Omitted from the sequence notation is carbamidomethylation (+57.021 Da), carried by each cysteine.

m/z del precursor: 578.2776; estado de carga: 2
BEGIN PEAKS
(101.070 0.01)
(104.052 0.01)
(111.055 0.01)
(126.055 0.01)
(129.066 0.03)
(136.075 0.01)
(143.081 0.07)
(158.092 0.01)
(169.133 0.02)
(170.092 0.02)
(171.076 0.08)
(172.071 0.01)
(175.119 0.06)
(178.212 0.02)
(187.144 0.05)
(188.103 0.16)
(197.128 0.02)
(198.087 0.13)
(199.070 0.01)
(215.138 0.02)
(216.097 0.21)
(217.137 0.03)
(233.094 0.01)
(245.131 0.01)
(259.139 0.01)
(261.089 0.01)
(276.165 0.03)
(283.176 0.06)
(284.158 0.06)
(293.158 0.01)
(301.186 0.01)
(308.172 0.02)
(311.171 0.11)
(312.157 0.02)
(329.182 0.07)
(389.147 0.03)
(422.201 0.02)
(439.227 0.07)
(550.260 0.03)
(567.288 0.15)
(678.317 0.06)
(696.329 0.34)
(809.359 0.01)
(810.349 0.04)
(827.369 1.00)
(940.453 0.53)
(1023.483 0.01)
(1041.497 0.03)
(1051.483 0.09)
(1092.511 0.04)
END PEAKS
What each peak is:
m/z 101.070: imm. Q
m/z 104.052: imm. M
m/z 136.075: imm. Y
m/z 158.092: y1-NH3
m/z 175.119: y1
m/z 187.144: int. TI-CO
m/z 188.103: a2
m/z 197.128: int. TI-H2O
m/z 198.087: b2-H2O
m/z 199.070: b2-NH3
m/z 215.138: int. TI
m/z 216.097: b2
m/z 217.137: int. IM-CO
m/z 233.094: int. ME-CO
m/z 245.131: int. IM
m/z 259.139: y2-NH3
m/z 261.089: int. ME
m/z 276.165: y2
m/z 301.186: a3
m/z 311.171: b3-H2O
m/z 312.157: b3-NH3
m/z 329.182: b3
m/z 389.147: int. MEQ
m/z 422.201: y3-NH3
m/z 439.227: y3
m/z 550.260: y4-NH3
m/z 567.288: y4
m/z 678.317: y5-H2O
m/z 696.329: y5
m/z 809.359: y6-H2O
m/z 810.349: y6-NH3
m/z 827.369: y6
m/z 940.453: y7
m/z 1023.483: y8-H2O
m/z 1041.497: y8
Hits:
1) NTIMEQYTR [very strong, 99%]
Chemical formula: C48H78N14O17S
Calculated mass: 1154.5390 Da
Precursor mass error: +1.4 ppm
Bonds covered: 8 of 8

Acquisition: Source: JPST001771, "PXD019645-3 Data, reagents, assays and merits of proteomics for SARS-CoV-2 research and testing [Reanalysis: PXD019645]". Sample details: material: cells. Enzyme: trypsin. Acquired on Orbitrap Fusion Lumos.